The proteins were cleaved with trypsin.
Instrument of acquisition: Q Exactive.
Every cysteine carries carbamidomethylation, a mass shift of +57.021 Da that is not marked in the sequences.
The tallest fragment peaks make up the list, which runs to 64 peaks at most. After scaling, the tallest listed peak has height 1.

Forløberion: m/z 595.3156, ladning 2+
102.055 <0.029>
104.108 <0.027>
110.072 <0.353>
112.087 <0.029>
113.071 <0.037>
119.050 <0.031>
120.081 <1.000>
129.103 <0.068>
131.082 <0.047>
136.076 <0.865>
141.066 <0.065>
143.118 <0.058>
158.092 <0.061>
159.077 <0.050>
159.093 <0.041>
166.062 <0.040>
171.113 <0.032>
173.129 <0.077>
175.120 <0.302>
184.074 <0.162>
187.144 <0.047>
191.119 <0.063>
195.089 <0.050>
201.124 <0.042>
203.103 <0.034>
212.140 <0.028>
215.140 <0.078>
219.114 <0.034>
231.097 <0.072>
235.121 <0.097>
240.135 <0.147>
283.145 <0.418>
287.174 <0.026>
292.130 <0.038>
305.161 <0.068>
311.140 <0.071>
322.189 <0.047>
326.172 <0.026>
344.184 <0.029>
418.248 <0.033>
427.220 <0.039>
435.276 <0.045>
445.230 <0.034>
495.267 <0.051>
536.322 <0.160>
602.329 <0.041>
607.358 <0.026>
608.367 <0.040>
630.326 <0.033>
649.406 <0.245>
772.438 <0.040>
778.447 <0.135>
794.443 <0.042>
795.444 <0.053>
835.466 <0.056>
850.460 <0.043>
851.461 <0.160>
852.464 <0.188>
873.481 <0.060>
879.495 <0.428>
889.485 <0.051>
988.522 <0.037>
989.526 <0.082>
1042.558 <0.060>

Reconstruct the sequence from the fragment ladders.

A precursor at m/z 595.3156 with charge 2+ means a neutral mass of 1188.617 Da.

Series: y; read from: C-terminus; start: water plus a proton (19.018):
y1 175.120: +156.102 = R
y2 322.189: +147.069 = F
y3 435.276: +113.087 = L/I
y4 536.322: +101.046 = T
y5 649.406: +113.084 = L/I
y6 778.447: +129.041 = E
y7 879.495: +101.048 = T
y8 1042.558: +163.063 = Y
Delta mass, final y ion to intact peptide (MH+): 147.07 = F

Sequence matched: FYTELTLFR (theoretical mass 1188.618 Da). Note that the steps do not separate L from I.

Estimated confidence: 99%
What each peak is: 120.08 -> immonium F, 136.08 -> immonium Y, 879.50 -> y(7), 283.15 -> a(2), 175.12 -> y(1), 649.41 -> y(5), 536.32 -> y(4), 778.45 -> y(6), 215.14 -> internal LT, 231.10 -> internal TE, 311.14 -> b(2), 305.16 -> y(2)-NH3, 158.09 -> y(1)-NH3, 1042.56 -> y(8), 322.19 -> y(2), 187.14 -> internal LT-CO, 435.28 -> y(3), 445.23 -> internal TELT, 203.10 -> internal TE-CO, 418.25 -> y(3)-NH3, 344.18 -> internal TEL, 102.06 -> immonium E, 112.09 -> immonium R-NH3, 326.17 -> internal TEL-H2O